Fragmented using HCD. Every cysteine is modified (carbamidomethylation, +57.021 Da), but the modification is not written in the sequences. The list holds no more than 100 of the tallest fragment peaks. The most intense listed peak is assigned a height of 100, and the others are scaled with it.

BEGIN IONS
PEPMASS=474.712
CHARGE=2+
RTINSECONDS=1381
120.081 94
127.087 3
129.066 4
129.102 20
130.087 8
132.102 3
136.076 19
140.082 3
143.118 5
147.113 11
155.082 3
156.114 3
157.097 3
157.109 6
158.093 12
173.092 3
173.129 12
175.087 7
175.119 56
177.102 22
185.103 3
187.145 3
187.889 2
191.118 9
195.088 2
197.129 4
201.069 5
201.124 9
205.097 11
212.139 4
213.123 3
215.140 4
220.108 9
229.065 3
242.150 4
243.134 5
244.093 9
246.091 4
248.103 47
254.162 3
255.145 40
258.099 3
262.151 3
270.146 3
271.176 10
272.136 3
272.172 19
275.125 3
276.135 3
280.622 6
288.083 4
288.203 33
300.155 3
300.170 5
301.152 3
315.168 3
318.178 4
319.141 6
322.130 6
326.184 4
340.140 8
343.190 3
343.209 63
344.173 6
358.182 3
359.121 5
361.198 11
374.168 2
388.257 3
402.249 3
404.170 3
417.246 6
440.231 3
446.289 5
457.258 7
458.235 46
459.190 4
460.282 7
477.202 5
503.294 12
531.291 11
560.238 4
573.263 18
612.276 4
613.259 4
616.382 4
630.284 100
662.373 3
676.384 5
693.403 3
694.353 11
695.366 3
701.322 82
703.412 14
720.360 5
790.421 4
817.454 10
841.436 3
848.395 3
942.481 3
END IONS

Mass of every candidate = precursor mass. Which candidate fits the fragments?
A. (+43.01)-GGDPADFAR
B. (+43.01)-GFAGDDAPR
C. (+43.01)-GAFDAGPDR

B.

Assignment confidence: very strong
Labelled peaks: 120.081 [immonium F] | 129.066 [internal-AG] | 157.109 [y1-H2O+] | 158.093 [y1-NH3+] | 175.119 [y1+] | 220.108 [a2+] | 244.093 [internal-AGD] | 248.103 [b2+] | 254.162 [y2-H2O+] | 255.145 [y2-NH3+] | 272.172 [y2+] | 276.135 [internal-FAG] | 288.083 [internal-GDD] | 319.141 [b3+] | 326.184 [y3-NH3+] | 343.209 [y3+] | 359.121 [internal-AGDD] | 458.235 [y4+] | 573.263 [y5+] | 612.276 [y6-H2O+] | 613.259 [y6-NH3+] | 630.284 [y6+] | 701.322 [y7+] | 848.395 [y8+]